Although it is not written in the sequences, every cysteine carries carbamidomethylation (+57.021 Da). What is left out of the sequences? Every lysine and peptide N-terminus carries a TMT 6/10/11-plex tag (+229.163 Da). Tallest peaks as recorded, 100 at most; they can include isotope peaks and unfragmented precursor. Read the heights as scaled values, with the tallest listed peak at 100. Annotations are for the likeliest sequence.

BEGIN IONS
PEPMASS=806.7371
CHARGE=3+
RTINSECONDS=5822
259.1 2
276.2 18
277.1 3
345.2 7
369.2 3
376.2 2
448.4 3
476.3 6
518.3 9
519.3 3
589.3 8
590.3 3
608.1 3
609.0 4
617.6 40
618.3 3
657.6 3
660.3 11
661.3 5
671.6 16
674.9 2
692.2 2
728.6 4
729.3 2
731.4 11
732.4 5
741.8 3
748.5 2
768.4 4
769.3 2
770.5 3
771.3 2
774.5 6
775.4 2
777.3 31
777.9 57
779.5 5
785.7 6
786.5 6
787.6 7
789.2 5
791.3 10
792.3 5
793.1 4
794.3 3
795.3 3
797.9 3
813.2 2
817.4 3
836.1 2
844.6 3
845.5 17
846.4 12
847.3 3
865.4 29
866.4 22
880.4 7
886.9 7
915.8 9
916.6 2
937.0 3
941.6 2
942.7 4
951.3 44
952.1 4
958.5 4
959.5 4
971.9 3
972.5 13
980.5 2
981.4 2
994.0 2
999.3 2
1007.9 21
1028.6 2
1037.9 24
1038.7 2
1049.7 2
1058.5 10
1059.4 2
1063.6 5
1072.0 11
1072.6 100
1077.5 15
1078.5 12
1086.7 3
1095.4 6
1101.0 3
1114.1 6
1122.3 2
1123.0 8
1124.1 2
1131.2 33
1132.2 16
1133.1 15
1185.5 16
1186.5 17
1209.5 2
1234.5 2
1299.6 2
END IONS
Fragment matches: 276.2 y2, 518.3 y4, 865.4 y7, 980.5 y8, 1077.5 y9, 617.6 y10(2+), 674.9 y11(2+), 915.8 y16(2+), 1037.9 y18(2+), 345.2 b1, 476.3 b2, 589.3 b3, 660.3 b4, 731.4 b5, 845.5 b6, 1185.5 b9, 671.6 b10(2+), 777.3 b12(2+), 951.3 b15(2+), 1007.9 b16(2+), 1072.0 b17(2+), 1123.0 b18(2+), 519.3 y4 M+1, 590.3 b3 M+1, 661.3 b4 M+1, 732.4 b5 M+1, 846.4 b6 M+1, 1078.5 y9 M+1
Putative peptide: DMLAANPQDRPDAFELETR 99%
Modified residues: only the fixed ones
Error: +1.9 ppm
Matched intensity: 44%
Cleavages seen: 15 of 18
Protein: Serine/threonine-protein kinase 35 (STK35, Q8TDR2)

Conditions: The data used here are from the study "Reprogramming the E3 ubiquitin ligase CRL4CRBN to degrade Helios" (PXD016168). The biological source of the sample is Homo sapiens. The sample: run type: fraction series; strain: Jurkat; material: cells; health: T-cell acute lymphoblastic leukemia cell line; time: 4 hours; tmt channels: vehicle (DMSO) x3, ALV1 1 µM, ALV2 1 µM; fraction: 1. Digested with trypsin. Instrument used: Orbitrap Fusion Lumos. Fragmentation used: CID. Expect fragment mass errors of up to 0.5 m/z.